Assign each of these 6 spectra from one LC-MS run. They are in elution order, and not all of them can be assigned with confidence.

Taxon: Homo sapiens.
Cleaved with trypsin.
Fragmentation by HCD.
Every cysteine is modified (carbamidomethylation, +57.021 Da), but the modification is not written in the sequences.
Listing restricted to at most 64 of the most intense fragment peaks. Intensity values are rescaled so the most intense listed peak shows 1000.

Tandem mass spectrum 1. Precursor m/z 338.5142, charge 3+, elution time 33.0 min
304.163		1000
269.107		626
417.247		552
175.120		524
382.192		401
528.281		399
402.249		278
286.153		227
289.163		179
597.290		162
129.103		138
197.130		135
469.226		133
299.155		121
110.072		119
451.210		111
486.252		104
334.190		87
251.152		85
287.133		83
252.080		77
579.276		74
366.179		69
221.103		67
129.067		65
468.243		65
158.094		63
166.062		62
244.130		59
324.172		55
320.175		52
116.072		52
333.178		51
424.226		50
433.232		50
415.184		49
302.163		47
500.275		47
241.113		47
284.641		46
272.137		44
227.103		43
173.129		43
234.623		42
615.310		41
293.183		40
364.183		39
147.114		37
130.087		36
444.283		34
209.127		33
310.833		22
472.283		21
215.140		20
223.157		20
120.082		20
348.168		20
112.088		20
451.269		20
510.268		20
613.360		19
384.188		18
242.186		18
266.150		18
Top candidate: MHLSQIQ(+0.98)R (0.99)
Ion assignments:
ion	m/z
y1	175.120
y2	304.163
y3	417.247
y3²⁺	209.127
b2	269.107
b3	382.192
b4	469.226
b5	597.290
y1-NH3	158.094
y2-H2O	286.153
y2-NH3	287.133
y4-NH3	528.281
y5-NH3	615.310
y7-NH3²⁺	433.232
b3-H2O	364.183
b4-H2O	451.210
b5-H2O	579.276
a2	241.113
internal HL-CO	223.157
internal HL	251.152
immonium H	110.072
immonium R-NH3	112.088

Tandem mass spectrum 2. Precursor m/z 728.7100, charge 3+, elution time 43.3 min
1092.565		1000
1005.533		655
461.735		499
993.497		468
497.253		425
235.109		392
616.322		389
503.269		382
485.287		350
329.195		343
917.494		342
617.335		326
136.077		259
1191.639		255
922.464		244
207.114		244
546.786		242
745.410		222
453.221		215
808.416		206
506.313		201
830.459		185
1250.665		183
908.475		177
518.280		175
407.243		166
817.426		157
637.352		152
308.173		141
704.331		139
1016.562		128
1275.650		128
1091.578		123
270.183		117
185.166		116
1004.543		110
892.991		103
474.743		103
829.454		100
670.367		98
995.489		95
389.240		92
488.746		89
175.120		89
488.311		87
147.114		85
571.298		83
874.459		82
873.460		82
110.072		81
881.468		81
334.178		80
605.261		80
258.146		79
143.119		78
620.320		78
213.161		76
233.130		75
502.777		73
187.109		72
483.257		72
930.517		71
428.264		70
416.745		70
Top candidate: LGHVVMGNNAVSPYQ(+0.98)QVIEK (0.45) / LGHVVMGNNAVSPYQQ(+0.98)VIEK (0.40)
Positional isomers that this scan does not fully resolve.
Ion assignments, assuming the first:
ion	m/z
y1	147.114
y3	389.240
y4	488.311
y6	745.410
y7	908.475
y8	1005.533
y8²⁺	503.269
y10	1191.639
b3	308.173
b4	407.243
b5	506.313
b6	637.352
b8	808.416
b9	922.464
b9²⁺	461.735
b10	993.497
b10²⁺	497.253
b11	1092.565
b11²⁺	546.786
y2-H2O	258.146
b9-NH3²⁺	453.221
b10-NH3²⁺	488.746
a2	143.119
internal VI-CO	185.166
internal VS	187.109
internal VI	213.161
immonium H	110.072
immonium Y	136.077

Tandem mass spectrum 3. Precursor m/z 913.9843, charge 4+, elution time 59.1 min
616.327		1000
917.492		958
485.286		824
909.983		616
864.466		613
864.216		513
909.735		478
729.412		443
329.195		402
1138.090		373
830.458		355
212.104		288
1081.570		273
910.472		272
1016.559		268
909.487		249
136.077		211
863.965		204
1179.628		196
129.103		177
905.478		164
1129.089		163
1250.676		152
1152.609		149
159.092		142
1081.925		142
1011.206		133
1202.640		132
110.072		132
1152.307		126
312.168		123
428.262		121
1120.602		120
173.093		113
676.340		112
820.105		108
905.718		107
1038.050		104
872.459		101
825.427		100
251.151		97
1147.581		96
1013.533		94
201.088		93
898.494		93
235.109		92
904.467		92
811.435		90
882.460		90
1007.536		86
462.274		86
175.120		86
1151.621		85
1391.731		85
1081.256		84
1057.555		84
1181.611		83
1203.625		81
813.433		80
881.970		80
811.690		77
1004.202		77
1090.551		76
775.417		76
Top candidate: EAPNPIHLTVDTSLQNGRMSIKAYVSTLMGVPGR (0.90)
Ion assignments:
ion	m/z
y1	175.120
y3	329.195
y4	428.262
y5	485.286
y6	616.327
y7	729.412
y8	830.458
y9	917.492
y10	1016.559
y11	1179.628
y12	1250.676
y28³⁺	1011.206
y30³⁺	1081.256
y32³⁺	1151.621
y32⁴⁺	863.965
b2	201.088
b8	872.459
b21²⁺	1138.090
b23³⁺	825.427
y3-NH3	312.168
y8-NH3	813.433
b21-H2O²⁺	1129.089
a2	173.093
precursor-H2O⁴⁺	909.487
precursor-NH3⁴⁺	909.735
internal PN	212.104
internal AY	235.109
internal IH	251.151
internal KAYV	462.274
immonium H	110.072
immonium Y	136.077
y32⁴⁺ 13C	864.216
y32⁴⁺ 13C2	864.466
precursor-NH3⁴⁺ 13C	909.983

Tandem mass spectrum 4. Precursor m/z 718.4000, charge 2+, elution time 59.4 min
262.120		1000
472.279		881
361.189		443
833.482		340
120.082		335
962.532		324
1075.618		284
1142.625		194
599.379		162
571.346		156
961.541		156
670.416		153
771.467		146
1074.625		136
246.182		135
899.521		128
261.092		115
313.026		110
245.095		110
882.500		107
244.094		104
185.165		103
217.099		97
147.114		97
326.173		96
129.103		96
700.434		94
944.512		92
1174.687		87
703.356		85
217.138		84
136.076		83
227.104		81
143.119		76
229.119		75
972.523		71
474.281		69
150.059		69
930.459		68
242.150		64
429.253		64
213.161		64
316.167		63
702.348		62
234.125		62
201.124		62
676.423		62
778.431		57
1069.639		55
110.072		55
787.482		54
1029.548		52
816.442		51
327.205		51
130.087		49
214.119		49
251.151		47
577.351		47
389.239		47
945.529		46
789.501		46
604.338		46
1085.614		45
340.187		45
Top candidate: FNVLQ(+0.98)YVVPEVK (0.95)
Ion assignments:
ion	m/z
y1	147.114
y2	246.182
y4	472.279
y5	571.346
y6	670.416
y7	833.482
y8	962.532
y9	1075.618
y10	1174.687
b2	262.120
b3	361.189
y1-H2O	129.103
y1-NH3	130.087
y8-H2O	944.512
b2-NH3	245.095
a2	234.125
internal VL-CO	185.165
internal EV-CO	201.124
internal VL	213.161
internal NV	214.119
internal PE	227.104
internal EV	229.119
internal VPE	326.173
internal NVL	327.205
immonium F	120.082
immonium Y	136.076

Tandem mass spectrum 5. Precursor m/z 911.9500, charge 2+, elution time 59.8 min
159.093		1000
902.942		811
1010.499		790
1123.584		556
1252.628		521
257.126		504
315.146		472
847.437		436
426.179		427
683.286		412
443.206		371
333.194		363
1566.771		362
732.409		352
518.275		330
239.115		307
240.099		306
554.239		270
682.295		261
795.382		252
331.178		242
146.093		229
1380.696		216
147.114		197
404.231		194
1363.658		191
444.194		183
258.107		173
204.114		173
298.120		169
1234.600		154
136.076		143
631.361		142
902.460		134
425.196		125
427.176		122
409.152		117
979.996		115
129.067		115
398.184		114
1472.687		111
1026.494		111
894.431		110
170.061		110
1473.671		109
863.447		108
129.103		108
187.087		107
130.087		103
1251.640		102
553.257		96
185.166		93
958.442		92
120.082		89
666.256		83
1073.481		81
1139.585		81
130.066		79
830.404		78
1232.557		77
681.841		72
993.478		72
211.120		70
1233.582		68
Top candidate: QQWQQ(+0.98)LYDTLNAWK (0.98)
Ion assignments:
ion	m/z
y1	147.114
y2	333.194
y3	404.231
y4	518.275
y5	631.361
y6	732.409
y7	847.437
y8	1010.499
y9	1123.584
y10	1252.628
y11	1380.696
y12	1566.771
b2	257.126
b3	443.206
y1-H2O	129.103
y1-NH3	130.087
y7-NH3	830.404
y8-NH3	993.478
y11-NH3	1363.658
y11-H2O²⁺	681.841
b2-H2O	239.115
b2-NH3	240.099
b3-H2O	425.196
b3-NH3	426.179
b4-H2O	553.257
b4-NH3	554.239
b5-H2O	682.295
b5-NH3	683.286
b6-H2O	795.382
b7-H2O	958.442
b8-H2O	1073.481
b12-H2O	1472.687
b12-NH3	1473.671
precursor-H2O²⁺	902.942
internal QQ(+0.98)	258.107
internal QW	315.146
immonium Y	136.076
immonium W	159.093

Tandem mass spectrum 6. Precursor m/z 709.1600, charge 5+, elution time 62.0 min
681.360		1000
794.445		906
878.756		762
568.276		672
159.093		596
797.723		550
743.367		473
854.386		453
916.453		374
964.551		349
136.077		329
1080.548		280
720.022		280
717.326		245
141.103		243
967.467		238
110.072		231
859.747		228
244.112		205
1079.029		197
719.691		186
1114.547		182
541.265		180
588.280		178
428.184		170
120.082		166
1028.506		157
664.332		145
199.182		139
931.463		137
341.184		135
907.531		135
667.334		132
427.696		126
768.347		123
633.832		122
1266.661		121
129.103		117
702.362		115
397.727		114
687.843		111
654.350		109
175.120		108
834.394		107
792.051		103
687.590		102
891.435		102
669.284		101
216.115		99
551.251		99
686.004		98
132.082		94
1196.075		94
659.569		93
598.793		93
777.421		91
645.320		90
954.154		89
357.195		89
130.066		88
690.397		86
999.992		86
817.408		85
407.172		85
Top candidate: (+42.01)-VSPNELILGWYATGHDITEHSVLIHEYYSR (0.99)
Ion assignments:
ion	m/z
y1	175.120
y4	588.280
y5	717.326
y6	854.386
y6²⁺	427.696
y7	967.467
y8	1080.548
y10	1266.661
y10²⁺	633.832
y11²⁺	702.362
y13²⁺	817.408
y15²⁺	931.463
y16²⁺	999.992
y17²⁺	1028.506
y17³⁺	686.004
y18²⁺	1079.029
y18³⁺	719.691
y19²⁺	1114.547
y19³⁺	743.367
y20²⁺	1196.075
y20³⁺	797.723
y21³⁺	859.747
y22³⁺	878.756
y23³⁺	916.453
y24³⁺	954.154
b5-H2O	551.251
b6-H2O	664.332
b7-H2O	777.421
internal GW-CO	216.115
internal GW	244.112
internal LGW	357.195
internal GWY	407.172
internal SPNE	428.184
immonium H	110.072
immonium Y	136.077
immonium W	159.093
y18³⁺ 13C	720.022